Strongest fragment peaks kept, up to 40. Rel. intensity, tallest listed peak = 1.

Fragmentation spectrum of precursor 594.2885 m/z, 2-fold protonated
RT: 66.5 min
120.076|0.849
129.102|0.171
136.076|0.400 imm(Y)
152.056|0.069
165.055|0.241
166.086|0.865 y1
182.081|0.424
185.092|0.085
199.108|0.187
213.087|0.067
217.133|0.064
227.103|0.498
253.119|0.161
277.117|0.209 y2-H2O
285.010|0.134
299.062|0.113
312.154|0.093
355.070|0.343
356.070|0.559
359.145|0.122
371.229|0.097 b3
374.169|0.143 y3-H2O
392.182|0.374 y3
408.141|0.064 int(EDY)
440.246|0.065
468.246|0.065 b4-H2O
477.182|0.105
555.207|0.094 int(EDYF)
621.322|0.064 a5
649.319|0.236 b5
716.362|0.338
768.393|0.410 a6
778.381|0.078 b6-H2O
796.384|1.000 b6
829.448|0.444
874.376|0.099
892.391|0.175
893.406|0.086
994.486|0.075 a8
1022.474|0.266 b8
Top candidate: KIEDYFPEF
How sure: near certain, 99%
Lower-ranked matches: none found
Mods: none; Chemical formula: C58H78N10O17; Calculated monoisotopic mass: 1186.5546 Da; Matched intensity: 45%; Bonds covered: 4 of 8; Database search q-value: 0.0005; Protein match: Guanine nucleotide-binding protein G(s) subunit alpha isoforms short (GNAS, P63092); Taxon: Homo sapiens; Precursor neutral mass: 1186.562 Da; Order not shown by the fragments: K1-E3, D4-Y5, P7-E8

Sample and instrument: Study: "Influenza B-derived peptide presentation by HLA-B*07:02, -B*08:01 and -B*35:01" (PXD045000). This one is from Homo sapiens. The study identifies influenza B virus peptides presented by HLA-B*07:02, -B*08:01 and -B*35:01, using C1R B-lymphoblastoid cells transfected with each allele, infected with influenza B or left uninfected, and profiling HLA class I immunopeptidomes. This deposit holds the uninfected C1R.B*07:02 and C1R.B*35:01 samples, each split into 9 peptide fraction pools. Conditions of this sample: strain: C1R.B*35:01; material: B-lymphoblastoid cells; genotype: transfected with HLA-B*35:01; treatment: uninfected; extract: HLA class I peptides immunopurified with W6/32 antibody; fraction: pool 4. No protease was added before measurement. Recorded on Q Exactive.